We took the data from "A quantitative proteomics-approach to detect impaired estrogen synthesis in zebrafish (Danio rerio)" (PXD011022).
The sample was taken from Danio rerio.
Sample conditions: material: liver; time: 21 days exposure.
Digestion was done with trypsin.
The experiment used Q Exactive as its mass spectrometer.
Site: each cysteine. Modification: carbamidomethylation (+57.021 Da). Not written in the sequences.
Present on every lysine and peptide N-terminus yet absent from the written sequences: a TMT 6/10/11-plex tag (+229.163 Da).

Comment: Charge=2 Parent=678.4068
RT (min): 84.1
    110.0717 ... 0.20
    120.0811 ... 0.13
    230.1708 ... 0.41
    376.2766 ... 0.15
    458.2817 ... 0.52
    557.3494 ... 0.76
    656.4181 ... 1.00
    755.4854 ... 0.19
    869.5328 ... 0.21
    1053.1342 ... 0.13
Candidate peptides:
- IDVVVNNAGIL: very strong, 99%
Mods: only the fixed ones
Calculated mass: 1354.8023 Da
Share of listed intensity explained: 84%
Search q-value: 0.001
Source protein: Peroxisomal multifunctional enzyme type 2 (hsd17b4, Q8AYH1)
Residues: 93-103
Protein's organism: Danio rerio
Precursor neutral mass: 1354.799 Da
Specificity: one end was not made by the enzyme
Ions assigned: [(656.4181, "b4"), (557.3494, "b3"), (458.2817, "b2"), (230.1708, "intact tag"), (869.5328, "b6"), (755.4854, "b5")]